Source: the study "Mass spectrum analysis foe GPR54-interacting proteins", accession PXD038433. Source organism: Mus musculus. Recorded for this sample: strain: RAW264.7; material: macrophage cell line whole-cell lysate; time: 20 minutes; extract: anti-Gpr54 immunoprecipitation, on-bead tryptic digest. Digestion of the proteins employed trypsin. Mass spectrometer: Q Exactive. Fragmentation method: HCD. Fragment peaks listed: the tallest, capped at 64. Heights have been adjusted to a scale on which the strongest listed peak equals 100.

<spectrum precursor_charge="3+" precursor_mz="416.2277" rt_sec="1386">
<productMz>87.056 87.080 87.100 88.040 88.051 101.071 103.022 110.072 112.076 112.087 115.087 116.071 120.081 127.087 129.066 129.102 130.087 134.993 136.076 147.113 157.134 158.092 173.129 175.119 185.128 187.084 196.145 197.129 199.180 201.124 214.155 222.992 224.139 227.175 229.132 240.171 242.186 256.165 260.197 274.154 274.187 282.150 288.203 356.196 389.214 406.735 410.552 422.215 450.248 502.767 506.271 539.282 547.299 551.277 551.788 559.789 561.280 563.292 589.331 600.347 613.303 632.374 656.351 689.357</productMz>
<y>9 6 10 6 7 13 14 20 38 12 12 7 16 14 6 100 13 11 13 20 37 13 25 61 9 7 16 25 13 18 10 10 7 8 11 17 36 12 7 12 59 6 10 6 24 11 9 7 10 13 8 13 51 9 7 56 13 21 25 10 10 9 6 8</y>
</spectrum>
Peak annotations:
175.119: y1
288.203: y2
506.271: y3
502.767: y7^2
559.789: y8^2
158.092: y1-NH3
551.277: y8-NH3^2
410.552: p-NH3^3
87.056: imm. N
88.040: imm. D
112.087: imm. R-NH3
Candidate: KNNLRDW(diox)LR
Probability: 0.90
Formula: C53H87N19O16 | Monoisotopic mass: 1245.6578 Da | Matched intensity: 19% | Bond coverage: 5 of 8 | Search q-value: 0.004 | Order taken from the database: N3-D6